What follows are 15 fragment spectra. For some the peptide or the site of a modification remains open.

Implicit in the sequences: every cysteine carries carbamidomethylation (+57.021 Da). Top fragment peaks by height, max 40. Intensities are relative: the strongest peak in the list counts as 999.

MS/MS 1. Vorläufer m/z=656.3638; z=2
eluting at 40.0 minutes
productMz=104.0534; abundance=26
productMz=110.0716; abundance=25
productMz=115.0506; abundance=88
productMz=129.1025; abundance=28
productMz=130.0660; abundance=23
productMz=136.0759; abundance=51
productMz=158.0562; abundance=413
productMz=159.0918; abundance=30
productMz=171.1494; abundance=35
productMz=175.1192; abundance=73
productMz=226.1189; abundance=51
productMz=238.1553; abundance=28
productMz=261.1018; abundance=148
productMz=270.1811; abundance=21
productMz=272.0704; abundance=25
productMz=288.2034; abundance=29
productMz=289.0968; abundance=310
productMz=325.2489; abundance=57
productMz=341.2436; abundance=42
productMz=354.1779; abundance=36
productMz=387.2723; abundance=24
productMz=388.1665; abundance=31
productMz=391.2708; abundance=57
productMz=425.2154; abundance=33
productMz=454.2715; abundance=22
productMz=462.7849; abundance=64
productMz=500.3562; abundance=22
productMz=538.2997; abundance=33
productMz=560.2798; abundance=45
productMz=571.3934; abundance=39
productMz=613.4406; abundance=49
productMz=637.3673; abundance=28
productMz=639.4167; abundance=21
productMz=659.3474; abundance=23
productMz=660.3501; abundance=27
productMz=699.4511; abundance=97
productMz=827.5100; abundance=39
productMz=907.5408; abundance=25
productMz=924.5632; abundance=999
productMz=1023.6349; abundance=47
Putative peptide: (carb)-NMVPQQALVIR, 0.90
Modified residues: carbamylation on the N-terminus
Chemical formula: C56H98N18O16S
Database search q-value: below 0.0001
Order not fixed by the main ion series: none
Ions assigned: 924.5632 y(8), 158.0562 b(1), 289.0968 b(2), 261.1018 a(2), 699.4511 y(6), 175.1192 y(1), 462.7849 y(8) 2+, 226.1189 internal PQ, 1023.6349 y(9), 571.3934 y(5), 827.5100 y(7), 354.1779 internal PQQ, 538.2997 internal PQQAL, 425.2154 internal PQQA, 388.1665 b(3), 288.2034 y(2), 637.3673 internal PQQALV, 104.0534 M immonium, 272.0704 b(2)-NH3, 907.5408 y(8)-NH3, 387.2723 y(3), 500.3562 y(4), 454.2715 y(8)-NH3 2+

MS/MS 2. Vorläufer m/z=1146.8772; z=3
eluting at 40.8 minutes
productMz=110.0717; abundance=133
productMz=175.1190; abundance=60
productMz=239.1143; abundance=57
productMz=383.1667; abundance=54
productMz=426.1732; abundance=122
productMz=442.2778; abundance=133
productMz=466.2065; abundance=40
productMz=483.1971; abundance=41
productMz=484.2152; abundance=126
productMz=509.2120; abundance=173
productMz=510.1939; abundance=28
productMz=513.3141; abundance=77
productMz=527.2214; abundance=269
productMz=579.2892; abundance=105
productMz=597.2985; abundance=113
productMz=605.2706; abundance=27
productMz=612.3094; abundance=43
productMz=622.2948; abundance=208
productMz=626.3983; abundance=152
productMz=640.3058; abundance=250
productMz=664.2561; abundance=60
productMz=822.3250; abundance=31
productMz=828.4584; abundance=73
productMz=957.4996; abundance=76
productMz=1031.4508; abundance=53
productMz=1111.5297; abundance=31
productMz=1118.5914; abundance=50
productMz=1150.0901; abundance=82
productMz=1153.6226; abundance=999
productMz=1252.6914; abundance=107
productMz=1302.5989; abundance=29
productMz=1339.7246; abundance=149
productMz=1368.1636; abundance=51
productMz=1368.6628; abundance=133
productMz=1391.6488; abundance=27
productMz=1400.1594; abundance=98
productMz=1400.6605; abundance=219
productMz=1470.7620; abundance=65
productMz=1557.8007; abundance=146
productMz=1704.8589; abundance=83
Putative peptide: (carb)-SGTHTLPVEQGDM(ox)QGHFSMSVPVESDIAPVAR, 0.35
Ions assigned: 1153.6226 y(11), 527.2214 b(5), 640.3058 b(6), 1400.6605 y(26) 2+ iso1, 622.2948 b(6)-H2O, 509.2120 b(5)-H2O, 626.3983 y(6), 1339.7246 y(13), 1557.8007 y(15), 110.0717 H immonium, 442.2778 y(4), 1368.6628 y(26)-CH4SO 2+ iso1, 426.1732 b(4), 1252.6914 y(12), 1400.1594 y(26) 2+, 1704.8589 y(16), 513.3141 y(5), 957.4996 y(9), 828.4584 y(8), 1470.7620 y(14), 175.1190 y(1), 239.1143 internal TH, 1368.1636 y(26)-CH4SO 2+, 612.3094 a(6), 1391.6488 y(26)-NH3 2+

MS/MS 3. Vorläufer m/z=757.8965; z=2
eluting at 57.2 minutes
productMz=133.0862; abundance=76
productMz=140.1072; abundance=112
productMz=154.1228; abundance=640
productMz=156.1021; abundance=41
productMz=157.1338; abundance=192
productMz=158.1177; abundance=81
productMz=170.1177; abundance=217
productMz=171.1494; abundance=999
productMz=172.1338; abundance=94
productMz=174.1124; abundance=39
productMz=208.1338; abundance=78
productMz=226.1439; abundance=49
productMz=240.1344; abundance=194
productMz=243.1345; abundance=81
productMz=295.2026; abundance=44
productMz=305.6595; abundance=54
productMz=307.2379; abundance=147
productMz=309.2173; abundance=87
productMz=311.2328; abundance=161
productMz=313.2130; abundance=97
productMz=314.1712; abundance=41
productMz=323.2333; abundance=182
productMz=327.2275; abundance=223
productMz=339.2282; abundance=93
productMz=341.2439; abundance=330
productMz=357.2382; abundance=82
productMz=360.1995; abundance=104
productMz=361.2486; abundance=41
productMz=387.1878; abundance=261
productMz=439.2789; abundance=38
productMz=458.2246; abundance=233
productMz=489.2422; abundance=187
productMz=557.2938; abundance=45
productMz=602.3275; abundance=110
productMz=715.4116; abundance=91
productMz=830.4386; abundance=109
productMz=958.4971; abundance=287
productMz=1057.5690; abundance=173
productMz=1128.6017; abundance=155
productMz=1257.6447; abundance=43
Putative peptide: (carb)-TLEAVQDLLEQGR, 0.90
Modified residues: carbamylation on the N-terminus
Chemical formula: C63H107N19O24
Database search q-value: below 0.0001
From protein: Fatty acid synthase (Fasn, P19096)
Order not fixed by the main ion series: T1-L2, Q11-R13
Ions assigned: 958.4971 y(8), 387.1878 b(3), 458.2246 b(4), 240.1344 b(2)-H2O, 489.2422 y(4), 1057.5690 y(9), 1128.6017 y(10), 602.3275 y(5), 830.4386 y(7), 360.1995 y(3), 715.4116 y(6), 557.2938 b(5), 1257.6447 y(11), 314.1712 internal LEA

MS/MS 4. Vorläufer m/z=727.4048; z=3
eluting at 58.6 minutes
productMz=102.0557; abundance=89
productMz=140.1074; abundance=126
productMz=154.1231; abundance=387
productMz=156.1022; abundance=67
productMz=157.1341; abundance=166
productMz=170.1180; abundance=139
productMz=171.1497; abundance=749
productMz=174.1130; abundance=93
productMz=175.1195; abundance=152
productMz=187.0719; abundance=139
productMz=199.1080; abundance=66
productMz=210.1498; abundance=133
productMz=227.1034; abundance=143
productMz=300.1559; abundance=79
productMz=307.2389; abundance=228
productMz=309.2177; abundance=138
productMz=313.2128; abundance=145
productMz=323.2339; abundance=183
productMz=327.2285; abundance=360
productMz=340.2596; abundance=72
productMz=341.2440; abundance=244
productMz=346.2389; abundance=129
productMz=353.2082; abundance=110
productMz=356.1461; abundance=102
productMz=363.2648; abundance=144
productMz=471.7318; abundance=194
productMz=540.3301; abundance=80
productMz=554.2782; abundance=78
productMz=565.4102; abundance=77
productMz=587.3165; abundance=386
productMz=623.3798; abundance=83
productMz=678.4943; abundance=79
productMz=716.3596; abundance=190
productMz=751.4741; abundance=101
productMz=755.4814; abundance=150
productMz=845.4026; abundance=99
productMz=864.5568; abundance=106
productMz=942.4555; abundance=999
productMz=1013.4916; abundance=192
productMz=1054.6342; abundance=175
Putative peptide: (carb)-FLKPLLIGELAPEEPSLDR, 0.30
Ions assigned: 942.4555 y(8), 587.3165 y(5), 471.7318 y(8) 2+, 1013.4916 y(9), 716.3596 y(6), 1054.6342 b(9), 175.1195 y(1), 755.4814 b(6), 356.1461 internal PEE, 845.4026 y(7), 102.0557 E immonium, 623.3798 internal PLLIGE, 300.1559 internal IGE, 340.2596 internal LLI

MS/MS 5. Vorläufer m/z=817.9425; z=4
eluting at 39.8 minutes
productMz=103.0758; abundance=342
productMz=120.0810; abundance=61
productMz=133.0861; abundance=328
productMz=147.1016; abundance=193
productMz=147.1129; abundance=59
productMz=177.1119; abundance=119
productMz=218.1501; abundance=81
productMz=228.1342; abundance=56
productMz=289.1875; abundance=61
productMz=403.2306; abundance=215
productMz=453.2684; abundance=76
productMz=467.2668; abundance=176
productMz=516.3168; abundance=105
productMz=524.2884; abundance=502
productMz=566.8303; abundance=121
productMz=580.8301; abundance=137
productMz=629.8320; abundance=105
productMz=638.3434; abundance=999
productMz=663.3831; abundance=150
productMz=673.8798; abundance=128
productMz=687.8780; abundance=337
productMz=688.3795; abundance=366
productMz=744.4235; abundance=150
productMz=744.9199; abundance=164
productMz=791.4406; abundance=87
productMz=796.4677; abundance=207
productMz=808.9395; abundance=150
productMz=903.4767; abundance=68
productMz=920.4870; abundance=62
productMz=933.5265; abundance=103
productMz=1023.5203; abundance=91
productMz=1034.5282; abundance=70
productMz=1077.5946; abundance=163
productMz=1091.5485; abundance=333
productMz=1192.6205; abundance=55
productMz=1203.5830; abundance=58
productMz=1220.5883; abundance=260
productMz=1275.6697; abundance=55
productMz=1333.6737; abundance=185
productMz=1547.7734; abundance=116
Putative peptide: unknown

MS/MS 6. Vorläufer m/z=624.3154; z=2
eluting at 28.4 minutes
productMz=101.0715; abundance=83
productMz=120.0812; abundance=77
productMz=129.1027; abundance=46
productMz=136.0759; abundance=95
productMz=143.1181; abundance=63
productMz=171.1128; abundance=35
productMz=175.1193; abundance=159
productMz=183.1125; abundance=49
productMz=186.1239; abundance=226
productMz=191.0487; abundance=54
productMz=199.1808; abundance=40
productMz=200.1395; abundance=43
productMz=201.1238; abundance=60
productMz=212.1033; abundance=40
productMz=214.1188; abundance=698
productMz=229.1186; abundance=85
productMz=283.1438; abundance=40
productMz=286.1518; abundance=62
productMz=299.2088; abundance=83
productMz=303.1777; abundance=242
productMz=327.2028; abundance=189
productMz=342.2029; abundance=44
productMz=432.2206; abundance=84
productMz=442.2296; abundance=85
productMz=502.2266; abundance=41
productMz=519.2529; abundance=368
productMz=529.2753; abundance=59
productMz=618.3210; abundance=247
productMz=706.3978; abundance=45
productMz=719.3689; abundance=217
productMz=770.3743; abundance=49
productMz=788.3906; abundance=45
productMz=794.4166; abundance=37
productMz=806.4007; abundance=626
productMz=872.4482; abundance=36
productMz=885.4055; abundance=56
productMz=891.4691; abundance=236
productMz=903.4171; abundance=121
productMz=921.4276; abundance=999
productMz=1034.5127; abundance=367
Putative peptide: (carb)-GIIDSTVSEQR, 0.85
Modified residues: carbamylation on the N-terminus
Chemical formula: C50H86N16O21
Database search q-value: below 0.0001
From protein: Plasma membrane calcium-transporting ATPase 1 (Atp2b1, G5E829)
Order not fixed by the main ion series: G1-I2
Ions assigned: 921.4276 y(8), 214.1188 b(2), 806.4007 y(7), 519.2529 y(4), 1034.5127 y(9), 618.3210 y(5), 303.1777 y(2), 186.1239 a(2), 719.3689 y(6), 327.2028 b(3), 175.1193 y(1), 903.4171 y(8)-H2O, 442.2296 b(4), 229.1186 internal ID, 432.2206 y(3), 101.0715 Q immonium, 299.2088 a(3), 286.1518 y(2)-NH3, 201.1238 internal TV, 183.1125 internal TV-H2O, 788.3906 y(7)-H2O, 342.2029 internal IID, 502.2266 y(4)-NH3

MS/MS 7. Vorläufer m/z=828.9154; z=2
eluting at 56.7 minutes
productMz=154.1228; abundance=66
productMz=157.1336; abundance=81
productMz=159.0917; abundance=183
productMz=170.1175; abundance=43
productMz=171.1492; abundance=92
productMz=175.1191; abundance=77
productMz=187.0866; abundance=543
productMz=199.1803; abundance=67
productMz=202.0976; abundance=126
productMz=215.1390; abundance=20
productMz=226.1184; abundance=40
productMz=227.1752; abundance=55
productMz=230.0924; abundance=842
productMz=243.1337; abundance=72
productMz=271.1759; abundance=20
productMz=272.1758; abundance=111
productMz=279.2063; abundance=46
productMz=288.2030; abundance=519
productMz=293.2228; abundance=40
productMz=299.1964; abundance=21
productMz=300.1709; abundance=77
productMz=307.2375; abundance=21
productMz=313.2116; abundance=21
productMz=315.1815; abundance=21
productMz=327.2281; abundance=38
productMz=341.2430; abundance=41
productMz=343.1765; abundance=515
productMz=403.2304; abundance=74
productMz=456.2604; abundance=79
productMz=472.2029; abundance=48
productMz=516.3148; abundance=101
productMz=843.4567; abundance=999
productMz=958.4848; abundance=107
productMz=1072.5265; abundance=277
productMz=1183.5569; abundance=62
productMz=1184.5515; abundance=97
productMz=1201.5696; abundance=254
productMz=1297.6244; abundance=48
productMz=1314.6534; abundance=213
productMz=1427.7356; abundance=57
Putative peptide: (carb)-WILENDPTELDLR, 0.90
Modified residues: carbamylation on the N-terminus
Chemical formula: C73H113N19O25
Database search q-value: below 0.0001
From protein: E3 ubiquitin-protein ligase NEDD4 (Nedd4, P46935)
Order not fixed by the main ion series: P7-E9
Ions assigned: 843.4567 y(7), 230.0924 b(1), 288.2030 y(2), 343.1765 b(2), 1072.5265 y(9), 1201.5696 y(10), 1314.6534 y(11), 159.0917 W immonium, 202.0976 a(1), 958.4848 y(8), 516.3148 y(4), 1184.5515 y(10)-NH3, 456.2604 b(3), 175.1191 y(1), 403.2304 y(3), 243.1337 internal LE, 199.1803 internal IL-CO, 1183.5569 y(10)-H2O, 1427.7356 y(12), 227.1752 internal IL, 1297.6244 y(11)-NH3, 472.2029 internal LEND, 315.1815 a(2), 215.1390 internal LE-CO, 271.1759 y(2)-NH3

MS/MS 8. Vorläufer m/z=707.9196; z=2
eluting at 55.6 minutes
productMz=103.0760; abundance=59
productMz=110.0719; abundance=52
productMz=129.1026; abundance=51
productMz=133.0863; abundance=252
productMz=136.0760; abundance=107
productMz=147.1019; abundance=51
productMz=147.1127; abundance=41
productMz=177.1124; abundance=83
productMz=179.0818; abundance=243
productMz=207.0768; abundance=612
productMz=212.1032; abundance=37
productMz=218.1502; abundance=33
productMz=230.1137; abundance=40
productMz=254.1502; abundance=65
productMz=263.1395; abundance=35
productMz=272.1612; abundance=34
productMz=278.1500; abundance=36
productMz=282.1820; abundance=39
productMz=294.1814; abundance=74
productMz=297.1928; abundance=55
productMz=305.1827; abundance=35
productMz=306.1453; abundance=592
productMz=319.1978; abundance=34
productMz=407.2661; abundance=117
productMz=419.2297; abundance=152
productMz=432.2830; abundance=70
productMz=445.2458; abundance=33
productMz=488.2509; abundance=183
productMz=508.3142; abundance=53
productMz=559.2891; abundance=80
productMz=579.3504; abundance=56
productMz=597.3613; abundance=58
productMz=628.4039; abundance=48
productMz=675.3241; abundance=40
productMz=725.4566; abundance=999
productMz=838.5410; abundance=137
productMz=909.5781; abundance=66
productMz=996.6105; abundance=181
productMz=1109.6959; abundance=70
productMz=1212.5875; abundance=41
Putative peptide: (carb)-YVISAIPPVLTAK, 0.90
Modified residues: carbamylation on the N-terminus
Chemical formula: C67H111N15O18
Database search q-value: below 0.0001
From protein: Amine oxidase [flavin-containing] A (Maoa, Q64133)
Order not fixed by the main ion series: P8-V9
Ions assigned: 725.4566 y(7), 207.0768 b(1), 306.1453 b(2), 179.0818 a(1), 488.2509 b(4)-H2O, 996.6105 y(10), 419.2297 b(3), 838.5410 y(8), 407.2661 internal IPPV, 136.0760 Y immonium, 559.2891 b(5)-H2O, 294.1814 internal PPV, 432.2830 y(4), 1109.6959 y(11), 909.5781 y(9), 254.1502 internal ISA-H2O, 579.3504 internal PPVLTA, 508.3142 internal PPVLT, 129.1026 y(1)-H2O, 628.4039 y(6), 147.1127 y(1), 282.1820 internal AIP, 278.1500 a(2), 272.1612 internal ISA, 319.1978 y(3), 218.1502 y(2)

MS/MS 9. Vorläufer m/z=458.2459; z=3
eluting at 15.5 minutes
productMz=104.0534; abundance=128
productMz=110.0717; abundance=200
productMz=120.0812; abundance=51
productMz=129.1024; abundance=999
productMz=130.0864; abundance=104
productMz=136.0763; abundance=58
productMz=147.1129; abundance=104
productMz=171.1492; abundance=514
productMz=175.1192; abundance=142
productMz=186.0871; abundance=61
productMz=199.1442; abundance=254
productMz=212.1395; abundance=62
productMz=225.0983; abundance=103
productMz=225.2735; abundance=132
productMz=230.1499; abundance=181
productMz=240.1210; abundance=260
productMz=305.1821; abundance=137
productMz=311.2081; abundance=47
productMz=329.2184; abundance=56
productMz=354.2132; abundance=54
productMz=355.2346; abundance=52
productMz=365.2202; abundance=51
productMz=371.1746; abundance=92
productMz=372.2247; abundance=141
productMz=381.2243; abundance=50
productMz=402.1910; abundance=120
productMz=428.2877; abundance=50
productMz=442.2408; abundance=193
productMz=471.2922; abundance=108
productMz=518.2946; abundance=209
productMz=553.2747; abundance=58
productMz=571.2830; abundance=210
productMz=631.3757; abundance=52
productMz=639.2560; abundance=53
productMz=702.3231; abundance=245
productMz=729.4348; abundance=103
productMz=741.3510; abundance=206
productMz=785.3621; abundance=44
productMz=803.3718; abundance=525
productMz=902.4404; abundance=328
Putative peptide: TGRPEAELTLER isolated at M+1, 0.65
Ions assigned: 518.2946 y(4), 741.3510 b(7), 175.1192 y(1), 371.1746 b(7) 2+, 631.3757 y(5)

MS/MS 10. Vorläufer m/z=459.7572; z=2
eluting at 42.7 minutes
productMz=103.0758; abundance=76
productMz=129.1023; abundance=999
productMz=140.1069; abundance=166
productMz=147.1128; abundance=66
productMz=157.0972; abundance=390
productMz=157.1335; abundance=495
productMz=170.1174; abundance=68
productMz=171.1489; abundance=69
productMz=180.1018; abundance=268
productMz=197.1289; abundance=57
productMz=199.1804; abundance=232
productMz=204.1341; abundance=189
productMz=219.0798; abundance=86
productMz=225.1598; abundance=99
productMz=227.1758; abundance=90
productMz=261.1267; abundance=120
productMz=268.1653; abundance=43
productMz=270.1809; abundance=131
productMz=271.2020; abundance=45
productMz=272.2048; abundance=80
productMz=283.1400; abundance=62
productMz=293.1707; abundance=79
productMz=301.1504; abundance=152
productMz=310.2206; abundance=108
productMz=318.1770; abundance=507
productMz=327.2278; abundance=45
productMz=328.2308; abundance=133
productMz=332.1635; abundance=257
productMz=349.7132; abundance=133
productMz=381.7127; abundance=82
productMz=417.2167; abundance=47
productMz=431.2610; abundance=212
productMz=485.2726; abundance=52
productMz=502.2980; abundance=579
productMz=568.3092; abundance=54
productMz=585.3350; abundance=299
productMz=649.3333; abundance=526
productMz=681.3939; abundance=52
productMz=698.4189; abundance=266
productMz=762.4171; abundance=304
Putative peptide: (carb)-ILM(ox)AINGK, 0.90
Modified residues: carbamylation on the N-terminus and oxidation on M3
Chemical formula: C39H71N11O12S
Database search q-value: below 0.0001
From protein: Membrane-associated progesterone receptor component 1 (Pgrmc1, O55022)
Order not fixed by the main ion series: none
Ions assigned: 129.1023 a(1), 502.2980 y(5), 649.3333 y(6), 318.1770 y(3), 157.0972 b(1), 762.4171 y(7), 585.3350 y(6)-CH4SO, 698.4189 y(7)-CH4SO, 332.1635 internal LM(ox)A, 431.2610 y(4), 204.1341 y(2), 301.1504 y(3)-NH3, 349.7132 y(7)-CH4SO 2+, 270.1809 b(2), 261.1267 internal LM(ox), 219.0798 internal M(ox)A, 381.7127 y(7) 2+, 147.1128 y(1), 485.2726 y(5)-NH3, 417.2167 b(3)

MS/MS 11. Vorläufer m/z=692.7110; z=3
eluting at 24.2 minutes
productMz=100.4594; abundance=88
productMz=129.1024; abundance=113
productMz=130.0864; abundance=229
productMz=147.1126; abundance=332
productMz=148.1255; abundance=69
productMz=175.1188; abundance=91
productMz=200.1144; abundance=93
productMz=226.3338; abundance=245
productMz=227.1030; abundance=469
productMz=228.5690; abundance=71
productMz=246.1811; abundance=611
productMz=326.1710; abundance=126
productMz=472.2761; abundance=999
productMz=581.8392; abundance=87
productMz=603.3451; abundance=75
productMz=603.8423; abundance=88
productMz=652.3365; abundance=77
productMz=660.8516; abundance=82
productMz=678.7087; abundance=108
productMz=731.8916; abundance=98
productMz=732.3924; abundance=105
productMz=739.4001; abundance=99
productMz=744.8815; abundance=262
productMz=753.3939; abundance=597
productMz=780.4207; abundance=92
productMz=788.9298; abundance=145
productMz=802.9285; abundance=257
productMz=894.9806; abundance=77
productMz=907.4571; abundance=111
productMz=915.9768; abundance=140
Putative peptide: (carb)-RPLRPQVVTDDGQVPEVK, 0.30
Ions assigned: 472.2761 y(4), 246.1811 y(2), 753.3939 b(13) 2+, 227.1030 internal PE, 147.1126 y(1), 744.8815 b(13)-NH3 2+, 802.9285 b(14) 2+, 130.0864 y(1)-NH3, 915.9768 b(16) 2+, 326.1710 internal VPE, 129.1024 y(1)-H2O, 907.4571 b(16)-NH3 2+, 739.4001 y(7)-NH3, 200.1144 b(1), 603.8423 b(10) 2+ iso1, 660.8516 b(11) 2+, 652.3365 b(11)-NH3 2+, 603.3451 b(10) 2+

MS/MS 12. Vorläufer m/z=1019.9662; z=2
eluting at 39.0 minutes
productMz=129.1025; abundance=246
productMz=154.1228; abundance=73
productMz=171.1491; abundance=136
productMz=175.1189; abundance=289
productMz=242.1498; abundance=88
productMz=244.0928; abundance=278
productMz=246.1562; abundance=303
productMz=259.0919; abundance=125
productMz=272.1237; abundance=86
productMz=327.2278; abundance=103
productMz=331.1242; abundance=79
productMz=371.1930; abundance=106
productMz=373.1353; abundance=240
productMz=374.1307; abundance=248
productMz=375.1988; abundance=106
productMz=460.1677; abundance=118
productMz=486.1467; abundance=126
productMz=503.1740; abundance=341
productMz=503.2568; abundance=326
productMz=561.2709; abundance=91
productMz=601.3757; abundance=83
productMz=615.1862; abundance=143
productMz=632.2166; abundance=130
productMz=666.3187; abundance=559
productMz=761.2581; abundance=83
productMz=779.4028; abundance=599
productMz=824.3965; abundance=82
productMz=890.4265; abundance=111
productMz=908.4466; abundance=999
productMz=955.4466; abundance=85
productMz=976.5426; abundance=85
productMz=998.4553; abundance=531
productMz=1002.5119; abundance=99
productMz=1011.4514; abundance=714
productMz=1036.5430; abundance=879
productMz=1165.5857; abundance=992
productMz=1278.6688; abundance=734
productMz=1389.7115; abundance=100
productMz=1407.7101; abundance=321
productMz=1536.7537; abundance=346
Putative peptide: (carb)-SENEEELEKELYQEAR, 0.85
Modified residues: carbamylation on the N-terminus
Chemical formula: C84H131N23O36
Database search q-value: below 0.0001
From protein: Metaxin-1 (Mtx1, P47802)
Order not fixed by the main ion series: S1-E2
Ions assigned: 908.4466 y(7), 1165.5857 y(9), 1036.5430 y(8), 1278.6688 y(10), 1011.4514 p-NH3 2+, 779.4028 y(6), 666.3187 y(5), 1536.7537 y(12), 503.1740 b(4), 503.2568 y(4), 1407.7101 y(11), 246.1562 y(2), 175.1189 y(1), 244.0928 internal EN, 374.1307 b(3), 373.1353 internal ENE, 615.1862 b(5)-NH3, 632.2166 b(5), 486.1467 b(4)-NH3, 259.0919 internal EE, 890.4265 y(14) 2+, 375.1988 y(3), 1389.7115 y(11)-H2O, 761.2581 b(6), 824.3965 y(13)-H2O 2+

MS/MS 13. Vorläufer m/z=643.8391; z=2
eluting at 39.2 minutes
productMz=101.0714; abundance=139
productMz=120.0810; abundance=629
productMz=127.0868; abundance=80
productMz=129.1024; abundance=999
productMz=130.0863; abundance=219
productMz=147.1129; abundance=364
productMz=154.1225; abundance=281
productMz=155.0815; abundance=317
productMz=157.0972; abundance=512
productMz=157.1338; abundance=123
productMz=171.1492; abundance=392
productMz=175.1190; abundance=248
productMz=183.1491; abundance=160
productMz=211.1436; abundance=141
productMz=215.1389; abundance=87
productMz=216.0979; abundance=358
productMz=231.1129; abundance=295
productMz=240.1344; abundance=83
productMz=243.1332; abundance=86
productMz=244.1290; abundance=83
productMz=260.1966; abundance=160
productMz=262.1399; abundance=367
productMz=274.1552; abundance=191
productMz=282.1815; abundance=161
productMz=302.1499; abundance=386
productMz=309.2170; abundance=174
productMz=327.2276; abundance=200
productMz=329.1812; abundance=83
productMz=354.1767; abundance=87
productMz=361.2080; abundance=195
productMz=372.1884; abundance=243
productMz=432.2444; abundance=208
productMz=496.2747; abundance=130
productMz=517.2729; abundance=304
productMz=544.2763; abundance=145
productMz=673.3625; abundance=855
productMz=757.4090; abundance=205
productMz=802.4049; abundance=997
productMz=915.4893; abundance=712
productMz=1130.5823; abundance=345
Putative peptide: (carb)-LSQLEGVNVER, 0.85
Modified residues: carbamylation on the N-terminus
Chemical formula: C53H91N17O20
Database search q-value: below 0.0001
From protein: Vacuolar protein sorting-associated protein 35 (Vps35, Q9EQH3)
Order not fixed by the main ion series: G6-V7, N8-E10
Ions assigned: 129.1024 a(1), 802.4049 y(7), 673.3625 y(6), 915.4893 y(8), 157.0972 b(1), 216.0979 internal SQ, 1130.5823 y(10), 517.2729 y(4), 175.1190 y(1), 372.1884 b(3), 101.0714 Q immonium, 354.1767 b(3)-H2O, 215.1389 internal LE-CO, 243.1332 internal LE, 329.1812 internal SQL, 244.1290 b(2)

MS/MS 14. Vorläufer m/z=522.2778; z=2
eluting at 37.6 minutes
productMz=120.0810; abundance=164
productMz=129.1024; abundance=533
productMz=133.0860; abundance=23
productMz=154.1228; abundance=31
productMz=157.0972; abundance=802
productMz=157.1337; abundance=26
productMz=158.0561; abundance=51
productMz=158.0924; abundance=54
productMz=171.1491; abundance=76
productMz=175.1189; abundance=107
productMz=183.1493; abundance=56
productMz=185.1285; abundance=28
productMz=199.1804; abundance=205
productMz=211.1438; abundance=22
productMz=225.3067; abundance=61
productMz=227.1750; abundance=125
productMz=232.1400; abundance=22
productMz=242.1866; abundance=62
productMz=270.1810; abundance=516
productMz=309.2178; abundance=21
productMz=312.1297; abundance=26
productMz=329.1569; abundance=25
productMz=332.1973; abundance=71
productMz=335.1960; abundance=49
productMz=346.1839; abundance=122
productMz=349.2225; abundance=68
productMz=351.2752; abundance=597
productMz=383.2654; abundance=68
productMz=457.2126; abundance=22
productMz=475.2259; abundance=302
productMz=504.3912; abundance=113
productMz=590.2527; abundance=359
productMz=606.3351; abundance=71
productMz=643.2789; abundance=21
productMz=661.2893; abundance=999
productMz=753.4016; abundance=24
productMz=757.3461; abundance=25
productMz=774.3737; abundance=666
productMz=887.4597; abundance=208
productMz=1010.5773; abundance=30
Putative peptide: (carb)-LLLADENGR, 0.90
Modified residues: carbamylation on the N-terminus
Chemical formula: C43H74N14O16
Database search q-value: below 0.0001
From protein: Electrogenic aspartate/glutamate antiporter SLC25A12, mitochondrial (Slc25a12, Q8BH59)
Order not fixed by the main ion series: none
Ions assigned: 661.2893 y(6), 157.0972 b(1), 774.3737 y(7), 129.1024 a(1), 270.1810 b(2), 590.2527 y(5), 475.2259 y(4), 887.4597 y(8), 199.1804 internal LL-CO, 227.1750 internal LL, 346.1839 y(3), 175.1189 y(1), 383.2654 b(3), 242.1866 a(2), 158.0924 y(1)-NH3, 185.1285 internal LA, 157.1337 internal LA-CO, 329.1569 y(3)-NH3, 757.3461 y(7)-NH3, 457.2126 y(4)-H2O, 232.1400 y(2), 643.2789 y(6)-H2O

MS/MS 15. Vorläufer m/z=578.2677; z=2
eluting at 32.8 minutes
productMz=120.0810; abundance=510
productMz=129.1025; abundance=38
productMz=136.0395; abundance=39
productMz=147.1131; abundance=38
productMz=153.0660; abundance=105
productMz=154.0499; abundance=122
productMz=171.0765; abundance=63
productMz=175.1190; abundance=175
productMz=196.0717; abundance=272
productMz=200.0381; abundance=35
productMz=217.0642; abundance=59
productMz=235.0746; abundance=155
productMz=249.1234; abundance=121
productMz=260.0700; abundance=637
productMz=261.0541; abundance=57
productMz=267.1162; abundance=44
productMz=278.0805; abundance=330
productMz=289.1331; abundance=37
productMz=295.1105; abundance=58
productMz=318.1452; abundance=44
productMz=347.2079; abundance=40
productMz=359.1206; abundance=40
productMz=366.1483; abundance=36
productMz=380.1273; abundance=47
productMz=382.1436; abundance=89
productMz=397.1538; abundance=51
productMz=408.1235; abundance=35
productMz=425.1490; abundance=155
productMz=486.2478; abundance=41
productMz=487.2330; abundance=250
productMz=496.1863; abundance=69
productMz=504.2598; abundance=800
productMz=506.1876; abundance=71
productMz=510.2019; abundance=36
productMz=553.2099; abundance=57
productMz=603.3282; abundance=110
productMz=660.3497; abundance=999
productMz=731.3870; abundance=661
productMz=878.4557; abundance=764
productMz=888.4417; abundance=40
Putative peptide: (carb)-SM(ox)FAGVPTMR, 0.90
Modified residues: carbamylation on the N-terminus and oxidation on M2
Chemical formula: C48H78N14O15S2
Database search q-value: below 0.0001
From protein: Surfeit locus protein 4 (Surf4, Q64310)
Order not fixed by the main ion series: S1-M2, P7-M9
Ions assigned: 660.3497 y(6), 504.2598 y(4), 878.4557 y(8), 731.3870 y(7), 260.0700 b(2)-H2O, 120.0810 F immonium, 278.0805 b(2), 487.2330 y(4)-NH3, 175.1190 y(1), 425.1490 b(3), 603.3282 y(5), 496.1863 b(4), 295.1105 internal M(ox)F, 553.2099 b(5), 397.1538 a(3), 267.1162 internal M(ox)F-CO, 486.2478 y(4)-H2O, 289.1331 y(2)-NH3, 366.1483 internal M(ox)FA

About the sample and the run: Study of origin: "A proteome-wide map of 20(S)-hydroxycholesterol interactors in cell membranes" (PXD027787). Species: Mus musculus. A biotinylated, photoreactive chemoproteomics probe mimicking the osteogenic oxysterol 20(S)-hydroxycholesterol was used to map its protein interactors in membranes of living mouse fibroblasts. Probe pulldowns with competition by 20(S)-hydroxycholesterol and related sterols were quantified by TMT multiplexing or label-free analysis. Experimental condition: strain: NIH3T3; material: cell lysate; extract: biotinylated 20(S)-hydroxycholesterol probe pulldown. Digestion protease: trypsin. Fragmentation type: HCD.